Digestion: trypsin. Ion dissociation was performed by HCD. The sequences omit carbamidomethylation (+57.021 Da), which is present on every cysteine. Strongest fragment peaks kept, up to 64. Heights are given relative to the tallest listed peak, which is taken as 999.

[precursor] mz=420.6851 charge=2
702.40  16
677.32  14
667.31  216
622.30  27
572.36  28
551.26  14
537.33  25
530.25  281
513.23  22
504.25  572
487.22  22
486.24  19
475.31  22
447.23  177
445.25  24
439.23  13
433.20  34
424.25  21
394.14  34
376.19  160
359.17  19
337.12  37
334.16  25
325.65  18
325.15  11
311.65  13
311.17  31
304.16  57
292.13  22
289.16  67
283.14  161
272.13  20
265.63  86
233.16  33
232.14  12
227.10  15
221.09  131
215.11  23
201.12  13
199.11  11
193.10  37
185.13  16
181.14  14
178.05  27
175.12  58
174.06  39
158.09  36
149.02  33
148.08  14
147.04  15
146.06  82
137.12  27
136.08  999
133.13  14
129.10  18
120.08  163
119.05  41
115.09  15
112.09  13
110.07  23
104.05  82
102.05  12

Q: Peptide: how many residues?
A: 8 residues.

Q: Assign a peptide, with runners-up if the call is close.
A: (ac)-MYGASGGR
Conf.: secure

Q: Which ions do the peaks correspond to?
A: 104.05: immonium M | 112.09: immonium R-NH3 | 136.08: immonium Y | 146.06: a1 | 158.09: y1-NH3 | 174.06: b1 | 175.12: y1 | 193.10: internal YG-CO | 215.11: y2-NH3 | 221.09: internal YG | 232.14: y2 | 272.13: y3-NH3 | 289.16: y3 | 292.13: internal YGA | 325.15: y7-H2O²⁺ | 325.65: y7-NH3²⁺ | 334.16: y7²⁺ | 337.12: b2 | 359.17: y4-NH3 | 376.19: y4 | 394.14: b3 | 447.23: y5 | 486.24: y6-H2O | 487.22: y6-NH3 | 504.25: y6 | 667.31: y7

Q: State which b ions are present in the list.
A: b1, b2 and b3.

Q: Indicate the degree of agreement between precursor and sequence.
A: The calculated m/z comes out at 420.6871, for an error of -4.7 ppm.

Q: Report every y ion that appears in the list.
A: y1, y2, y3, y4, y5, y6 and y7.

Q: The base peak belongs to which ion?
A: m/z 136.08: immonium Y, the immonium ion of tyrosine.